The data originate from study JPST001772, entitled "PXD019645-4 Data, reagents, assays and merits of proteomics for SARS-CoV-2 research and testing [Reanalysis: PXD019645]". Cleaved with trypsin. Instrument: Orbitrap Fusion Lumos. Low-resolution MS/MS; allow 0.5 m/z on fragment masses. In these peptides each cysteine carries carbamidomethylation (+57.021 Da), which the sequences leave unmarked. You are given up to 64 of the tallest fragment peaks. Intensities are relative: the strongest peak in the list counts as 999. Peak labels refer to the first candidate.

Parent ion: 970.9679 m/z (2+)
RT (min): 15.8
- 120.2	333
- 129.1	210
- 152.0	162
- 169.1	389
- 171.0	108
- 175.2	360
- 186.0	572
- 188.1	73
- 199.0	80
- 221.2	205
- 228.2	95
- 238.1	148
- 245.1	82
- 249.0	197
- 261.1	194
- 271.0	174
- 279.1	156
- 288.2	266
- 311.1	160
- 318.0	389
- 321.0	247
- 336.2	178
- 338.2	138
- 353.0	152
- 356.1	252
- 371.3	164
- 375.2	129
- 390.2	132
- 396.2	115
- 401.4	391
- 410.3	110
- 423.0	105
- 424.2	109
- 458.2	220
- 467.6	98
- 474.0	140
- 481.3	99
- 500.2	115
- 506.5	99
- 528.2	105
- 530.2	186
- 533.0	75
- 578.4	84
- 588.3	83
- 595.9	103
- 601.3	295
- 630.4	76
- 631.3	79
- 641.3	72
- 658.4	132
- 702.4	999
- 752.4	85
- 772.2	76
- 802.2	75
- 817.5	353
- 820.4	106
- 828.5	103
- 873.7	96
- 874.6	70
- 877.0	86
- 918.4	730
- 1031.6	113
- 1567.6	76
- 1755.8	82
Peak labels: [(175.2, "y1 +R"), (288.2, "y2 +I"), (401.4, "y3 +I"), (530.2, "y4 +E"), (601.3, "y5 +A"), (702.4, "y6 +T"), (817.5, "y7 +D"), (918.4, "y8 +T"), (1031.6, "y9 +L"), (1567.6, "y13"), (1755.8, "y15 +ST"), (186.0, "b2 +GQ"), (271.0, "y2-NH3"), (169.1, "b2-NH3"), (356.1, "b4-H2O"), (245.1, "a3"), (120.2, "immonium F")]
Assignment: GQSTFMEELTDTAEIIR
ID confidence: very strong
Elemental formula: C82H133N21O31S | Calculated monoisotopic mass: 1939.9197 Da | Precursor mass error: +0.8 ppm | Backbone bonds with an ion: 11 of 16 | Neutral mass: 1939.921 Da | Order taken from the database: G1-Q2, S3-T4, F5-E8